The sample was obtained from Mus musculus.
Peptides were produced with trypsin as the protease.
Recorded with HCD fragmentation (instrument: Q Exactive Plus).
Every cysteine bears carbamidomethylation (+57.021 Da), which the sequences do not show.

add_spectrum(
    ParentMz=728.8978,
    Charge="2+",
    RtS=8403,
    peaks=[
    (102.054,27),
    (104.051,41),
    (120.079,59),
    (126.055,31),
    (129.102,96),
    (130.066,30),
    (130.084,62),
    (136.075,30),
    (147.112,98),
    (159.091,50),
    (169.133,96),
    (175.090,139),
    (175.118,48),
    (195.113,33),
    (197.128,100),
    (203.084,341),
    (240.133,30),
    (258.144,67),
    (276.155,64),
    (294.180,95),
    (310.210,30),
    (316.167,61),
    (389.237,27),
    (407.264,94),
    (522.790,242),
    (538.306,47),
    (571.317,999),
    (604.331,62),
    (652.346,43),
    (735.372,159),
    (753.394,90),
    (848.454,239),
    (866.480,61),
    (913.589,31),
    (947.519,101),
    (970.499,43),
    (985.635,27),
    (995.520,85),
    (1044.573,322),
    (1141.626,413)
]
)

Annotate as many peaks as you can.
| m/z | ion |
|---|---|
| 571.32 | y10^2 |
| 1141.63 | y10 |
| 203.08 | b2 |
| 1044.57 | y9 |
| 522.79 | y9^2 |
| 848.45 | y7 |
| 735.37 | y6 |
| 175.09 | a2 |
| 947.52 | y8 |
| 197.13 | int. PV |
| 147.11 | y1 |
| 129.10 | y1-H2O |
| 169.13 | int. PV-CO |
| 294.18 | int. PPV |
| 407.26 | int. IPPV |
| 258.14 | y2-H2O |
| 276.16 | y2 |
| 604.33 | y5 |
| 130.08 | y1-NH3 |
| 316.17 | b3 |
| 538.31 | int. PPVIM |
| 652.35 | int. PPVIMN |
| 104.05 | immonium M |
| 195.11 | int. PP |
| 310.21 | int. PVI |
| 102.05 | immonium E |
| 389.24 | y3 |

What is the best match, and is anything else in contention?
MAIPPVIMNTLEK
P(correct): 0.99
Other candidates: nothing close

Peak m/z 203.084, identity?
Peak at m/z 203.084, assigned b2: the first 2 residues (MA), charge 1+.